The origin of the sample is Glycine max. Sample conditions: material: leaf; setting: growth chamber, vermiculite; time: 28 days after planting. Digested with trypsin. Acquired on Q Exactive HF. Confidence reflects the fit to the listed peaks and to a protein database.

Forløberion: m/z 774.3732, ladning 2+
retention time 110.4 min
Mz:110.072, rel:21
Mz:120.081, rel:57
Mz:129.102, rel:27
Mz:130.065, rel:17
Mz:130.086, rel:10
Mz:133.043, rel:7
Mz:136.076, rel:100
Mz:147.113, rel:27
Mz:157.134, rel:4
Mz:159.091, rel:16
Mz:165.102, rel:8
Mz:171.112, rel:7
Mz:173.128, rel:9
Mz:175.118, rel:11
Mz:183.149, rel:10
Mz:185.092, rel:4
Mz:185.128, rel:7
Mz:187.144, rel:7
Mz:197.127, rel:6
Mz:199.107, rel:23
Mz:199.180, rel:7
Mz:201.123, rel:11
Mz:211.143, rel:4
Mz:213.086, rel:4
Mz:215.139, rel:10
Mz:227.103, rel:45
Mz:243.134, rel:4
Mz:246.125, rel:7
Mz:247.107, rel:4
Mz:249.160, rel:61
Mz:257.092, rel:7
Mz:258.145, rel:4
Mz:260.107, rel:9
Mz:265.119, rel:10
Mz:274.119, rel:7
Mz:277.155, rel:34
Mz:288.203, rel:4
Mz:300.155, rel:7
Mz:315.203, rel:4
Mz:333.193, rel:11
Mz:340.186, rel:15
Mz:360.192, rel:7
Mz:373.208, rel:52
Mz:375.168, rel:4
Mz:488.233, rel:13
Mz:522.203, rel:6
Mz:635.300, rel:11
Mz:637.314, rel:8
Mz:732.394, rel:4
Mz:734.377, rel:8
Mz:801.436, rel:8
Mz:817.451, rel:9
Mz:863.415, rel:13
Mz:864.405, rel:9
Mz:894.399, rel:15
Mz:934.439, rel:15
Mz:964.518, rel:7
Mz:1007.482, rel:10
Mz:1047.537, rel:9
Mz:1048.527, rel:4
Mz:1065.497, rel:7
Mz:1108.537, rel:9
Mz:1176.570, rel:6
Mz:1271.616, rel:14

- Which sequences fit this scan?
  YLYTLC[Carbamidomethyl]VFDPEK (0.99)

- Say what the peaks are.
  immonium F at 120.08, y1-H2O+ at 129.10, y1-NH3+ at 130.09, immonium C(cam) at 133.04, immonium Y at 136.08, y1+ at 147.11, int DP-CO at 185.09, int TL-CO at 187.14, int TL-H2O at 197.13, int PE-CO at 199.11, int DP at 213.09, int TL at 215.14, int PE at 227.10, int LC[Carbamidomethyl]-CO at 246.13, int YT-H2O at 247.11, a2+ at 249.16, y2-H2O+ at 258.15, int C[Carbamidomethyl]V at 260.11, int YT at 265.12, int LC[Carbamidomethyl] at 274.12, b2+ at 277.16, y3+ at 373.21, int TLC[Carbamidomethyl] at 375.17, y4+ at 488.23, int C[Carbamidomethyl]VFD at 522.20, y5+ at 635.30, y6+ at 734.38, y7+ at 894.40, y8+ at 1007.48, y9+ at 1108.54, y10+ at 1271.62

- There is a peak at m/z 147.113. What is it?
  The signal at m/z 147.113 is annotated y1+: the last residue (K), charge 1+.

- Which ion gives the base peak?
  The ion at m/z 136.076 is immonium Y, corresponding to the immonium ion of tyrosine.